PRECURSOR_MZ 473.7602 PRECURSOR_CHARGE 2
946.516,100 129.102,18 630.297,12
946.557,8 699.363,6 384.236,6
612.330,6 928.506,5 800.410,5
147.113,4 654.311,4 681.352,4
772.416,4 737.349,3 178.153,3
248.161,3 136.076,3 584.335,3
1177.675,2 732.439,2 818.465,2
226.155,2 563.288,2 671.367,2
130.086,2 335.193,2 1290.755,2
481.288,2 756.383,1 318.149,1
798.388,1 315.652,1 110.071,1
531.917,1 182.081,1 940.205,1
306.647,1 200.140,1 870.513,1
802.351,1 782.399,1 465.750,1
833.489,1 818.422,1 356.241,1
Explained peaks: 946.516 (parent); 129.102 (y1-H2O); 699.363 (b7); 384.236 (b4); 612.330 (b6); 800.410 (b8); 147.113 (y1); 681.352 (b7-H2O); 772.416 (a8); 248.161 (y2); 584.335 (a6); 563.288 (y5); 671.367 (a7); 130.086 (y1-NH3); 335.193 (y3); 481.288 (b5); 782.399 (b8-H2O); 356.241 (a4)
Peptide: RGAVPMSTK (0.99)
Precursor mass error: -0.8 ppm
Matched intensity: 72%
Cleavages seen: 5 of 8
From protein: Host cell factor C1 regulator 1 (HCFC1R1, Q9NWW0)
Residues: 36-44

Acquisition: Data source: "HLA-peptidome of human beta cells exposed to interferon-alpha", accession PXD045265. The material is from Homo sapiens. Experimental condition: strain: ECN90 beta-cell line; material: pancreatic beta cells; treatment: interferon-alpha; fraction: odd HPLC fractions pool. Protease treatment was omitted before the peptides were measured. The instrument was Q Exactive HF.